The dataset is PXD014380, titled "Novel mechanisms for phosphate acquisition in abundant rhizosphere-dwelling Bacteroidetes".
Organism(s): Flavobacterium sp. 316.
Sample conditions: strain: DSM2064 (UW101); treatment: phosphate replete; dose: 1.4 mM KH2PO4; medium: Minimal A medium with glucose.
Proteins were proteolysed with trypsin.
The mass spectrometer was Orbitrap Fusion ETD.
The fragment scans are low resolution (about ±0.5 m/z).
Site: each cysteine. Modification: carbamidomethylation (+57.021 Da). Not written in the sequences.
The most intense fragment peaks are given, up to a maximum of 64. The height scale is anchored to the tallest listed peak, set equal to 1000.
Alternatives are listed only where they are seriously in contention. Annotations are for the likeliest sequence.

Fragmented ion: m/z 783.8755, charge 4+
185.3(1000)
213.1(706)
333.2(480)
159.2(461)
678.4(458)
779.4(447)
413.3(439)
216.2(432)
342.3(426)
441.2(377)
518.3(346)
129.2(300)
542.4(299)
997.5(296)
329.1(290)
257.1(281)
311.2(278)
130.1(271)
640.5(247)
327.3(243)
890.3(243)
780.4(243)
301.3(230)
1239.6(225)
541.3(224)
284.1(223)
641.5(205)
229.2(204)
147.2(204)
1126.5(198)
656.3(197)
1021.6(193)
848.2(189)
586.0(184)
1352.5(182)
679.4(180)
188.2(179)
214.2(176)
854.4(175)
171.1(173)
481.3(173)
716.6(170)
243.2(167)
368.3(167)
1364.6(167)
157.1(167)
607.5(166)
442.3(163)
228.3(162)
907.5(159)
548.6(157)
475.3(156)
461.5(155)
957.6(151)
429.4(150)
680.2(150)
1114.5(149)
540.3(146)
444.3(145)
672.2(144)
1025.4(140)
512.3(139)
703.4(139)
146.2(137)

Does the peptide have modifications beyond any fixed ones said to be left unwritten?
No, none.

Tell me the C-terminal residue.
Lysine [K].

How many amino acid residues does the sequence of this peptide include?
Number of residues: 29.

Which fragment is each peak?
y1 +K: 147.2
y2 +W: 333.2
y3 +Q: 461.5
y4 +G: 518.3
y5 +C: 678.4
y6 +T: 779.4
y7 +Q: 907.5
y8 +N: 1021.6
y11 +DNN: 1364.6
b2 +IV: 213.1
b3 +E: 342.3
b4 +V: 441.2
b5 +A: 512.3
b7 +GA: 640.5
b13: 1114.5
y1-H2O: 129.2
y3-NH3: 444.3
a2: 185.3
immonium W: 159.2
y5 13C: 679.4
y6 13C: 780.4

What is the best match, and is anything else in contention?
IVEVAGASTASGAIVQQWDNNNQTCGQWK
Confidence in the match: very strong
Competing matches: none found

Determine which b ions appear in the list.
b2, b3, b4, b5, b7 and b13.